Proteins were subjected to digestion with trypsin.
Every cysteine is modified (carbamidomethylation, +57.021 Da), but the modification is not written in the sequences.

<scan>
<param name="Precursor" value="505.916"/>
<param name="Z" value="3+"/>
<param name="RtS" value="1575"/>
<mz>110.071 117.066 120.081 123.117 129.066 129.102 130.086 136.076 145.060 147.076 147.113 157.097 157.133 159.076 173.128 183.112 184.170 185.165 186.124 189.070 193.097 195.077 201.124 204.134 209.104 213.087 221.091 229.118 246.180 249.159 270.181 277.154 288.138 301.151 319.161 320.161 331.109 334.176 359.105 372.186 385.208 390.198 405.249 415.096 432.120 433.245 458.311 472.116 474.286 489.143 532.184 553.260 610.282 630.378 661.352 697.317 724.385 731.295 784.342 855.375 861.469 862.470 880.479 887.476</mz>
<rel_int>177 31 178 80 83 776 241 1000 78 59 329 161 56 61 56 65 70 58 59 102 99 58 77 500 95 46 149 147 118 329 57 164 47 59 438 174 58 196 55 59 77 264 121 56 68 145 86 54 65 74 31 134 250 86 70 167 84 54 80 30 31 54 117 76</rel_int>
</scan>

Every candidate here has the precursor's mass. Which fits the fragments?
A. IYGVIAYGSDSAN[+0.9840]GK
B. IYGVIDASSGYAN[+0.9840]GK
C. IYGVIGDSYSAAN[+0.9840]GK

B, that is, IYGVIDASSGYAN[+0.9840]GK. Match counts for b and y ions: 7 for A, 13 for B and 7 for C.

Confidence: confident, 99%
Assigned peaks:
- imm. Y, 136.076
- y1-H2O+, 129.102
- y2+, 204.134
- y3+, 319.161
- a2+, 249.159
- y1+, 147.113
- y4+, 390.198
- y6+, 610.282
- y1-NH3+, 130.086
- b3+, 334.176
- int YGV, 320.161
- y7+, 697.317
- b2+, 277.154
- int GV, 157.097
- int YG, 221.091
- int ID, 229.118
- b4+, 433.245
- y5+, 553.260
- a4+, 405.249
- int YG-CO, 193.097
- y8+, 784.342
- int SG, 145.060
- int ID-CO, 201.124
- int GVID, 385.208
- b6+, 661.352
- int AS, 159.076
- y4-H2O+, 372.186
- y2-H2O+, 186.124
- y3-H2O+, 301.151
- int GVI, 270.181
- int SG-CO, 117.066
- y9+, 855.375